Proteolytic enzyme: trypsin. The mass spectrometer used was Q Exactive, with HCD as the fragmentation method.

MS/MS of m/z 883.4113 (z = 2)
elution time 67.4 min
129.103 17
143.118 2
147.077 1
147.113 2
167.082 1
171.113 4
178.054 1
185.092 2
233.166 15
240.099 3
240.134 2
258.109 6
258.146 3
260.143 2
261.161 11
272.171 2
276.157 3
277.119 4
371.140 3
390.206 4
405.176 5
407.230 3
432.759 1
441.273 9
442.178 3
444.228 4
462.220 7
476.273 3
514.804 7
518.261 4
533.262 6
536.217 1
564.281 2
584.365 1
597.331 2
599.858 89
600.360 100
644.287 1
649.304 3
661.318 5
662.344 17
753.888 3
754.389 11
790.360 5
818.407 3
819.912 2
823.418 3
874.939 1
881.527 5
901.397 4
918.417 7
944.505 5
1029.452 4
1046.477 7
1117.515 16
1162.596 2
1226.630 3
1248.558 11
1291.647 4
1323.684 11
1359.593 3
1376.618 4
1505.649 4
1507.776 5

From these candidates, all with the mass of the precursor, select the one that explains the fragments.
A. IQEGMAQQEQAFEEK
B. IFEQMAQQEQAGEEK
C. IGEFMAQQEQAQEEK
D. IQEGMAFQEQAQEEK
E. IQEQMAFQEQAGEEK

Answer B: IFEQMAQQEQAGEEK.

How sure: 99%
Marked peaks:
m/z 129.103: y1-H2O+
m/z 147.113: y1+
m/z 233.166: a2+
m/z 240.099: internal AGE-H2O
m/z 258.109: internal AGE
m/z 258.146: y2-H2O+
m/z 261.161: b2+
m/z 276.157: y2+
m/z 390.206: b3+
m/z 405.176: internal FEQ
m/z 462.220: y4+
m/z 518.261: b4+
m/z 533.262: y5+
m/z 536.217: internal FEQM
m/z 644.287: y6-NH3+
m/z 649.304: b5+
m/z 661.318: y6+
m/z 790.360: y7+
m/z 901.397: y8-NH3+
m/z 918.417: y8+
m/z 1029.452: y9-NH3+
m/z 1046.477: y9+
m/z 1117.515: y10+
m/z 1248.558: y11+
m/z 1359.593: y12-NH3+
m/z 1376.618: y12+
m/z 1505.649: y13+